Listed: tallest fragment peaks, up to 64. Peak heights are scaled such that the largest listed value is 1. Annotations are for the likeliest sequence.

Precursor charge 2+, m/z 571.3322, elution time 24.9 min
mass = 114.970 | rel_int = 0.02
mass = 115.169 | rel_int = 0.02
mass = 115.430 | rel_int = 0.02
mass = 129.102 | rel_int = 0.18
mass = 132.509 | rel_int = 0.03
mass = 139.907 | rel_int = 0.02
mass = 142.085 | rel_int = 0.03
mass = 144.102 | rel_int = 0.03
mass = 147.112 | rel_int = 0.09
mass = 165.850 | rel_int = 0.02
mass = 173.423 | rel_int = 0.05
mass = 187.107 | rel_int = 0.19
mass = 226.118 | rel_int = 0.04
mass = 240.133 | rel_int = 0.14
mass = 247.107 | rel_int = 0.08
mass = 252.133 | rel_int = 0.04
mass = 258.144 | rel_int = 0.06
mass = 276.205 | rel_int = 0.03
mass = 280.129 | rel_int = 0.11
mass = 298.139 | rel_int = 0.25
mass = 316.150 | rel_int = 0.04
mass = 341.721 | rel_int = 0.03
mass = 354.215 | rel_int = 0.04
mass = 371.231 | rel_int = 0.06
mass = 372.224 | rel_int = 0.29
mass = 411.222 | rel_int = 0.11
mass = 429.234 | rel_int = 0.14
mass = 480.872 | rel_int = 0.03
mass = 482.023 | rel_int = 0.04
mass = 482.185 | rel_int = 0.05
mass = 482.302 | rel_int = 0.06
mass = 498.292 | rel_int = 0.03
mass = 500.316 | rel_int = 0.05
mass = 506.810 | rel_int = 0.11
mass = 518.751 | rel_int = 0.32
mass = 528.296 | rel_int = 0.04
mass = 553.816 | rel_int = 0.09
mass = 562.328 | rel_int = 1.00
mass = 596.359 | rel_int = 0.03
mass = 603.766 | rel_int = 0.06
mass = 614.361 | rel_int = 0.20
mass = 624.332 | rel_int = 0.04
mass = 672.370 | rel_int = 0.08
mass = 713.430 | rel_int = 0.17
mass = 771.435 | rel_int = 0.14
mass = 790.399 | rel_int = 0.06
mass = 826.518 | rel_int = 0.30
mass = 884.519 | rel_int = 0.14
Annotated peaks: [(147.112, "y1 +K"), (372.224, "y3 +PQ"), (500.316, "y4 +K"), (614.361, "y5 +N"), (713.430, "y6 +V"), (826.518, "y7 +L"), (506.810, "y8++ +K[Carboxymethyl]"), (316.150, "b2 +EK[Carboxymethyl]"), (429.234, "b3 +L"), (129.102, "y1-H2O"), (258.144, "y2-NH3"), (354.215, "y3-H2O"), (498.292, "y8-NH3++"), (298.139, "b2-H2O"), (411.222, "b3-H2O"), (624.332, "b5-H2O"), (562.328, "prec-H2O++"), (226.118, "internal PQ")]
Best hit: EK[Carboxymethyl]LVNKPQK, 0.75
Measured neutral mass: 1140.650 Da

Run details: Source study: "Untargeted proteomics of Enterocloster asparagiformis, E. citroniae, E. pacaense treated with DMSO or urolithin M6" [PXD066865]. The digest was prepared with trypsin. Instrument: Orbitrap Fusion.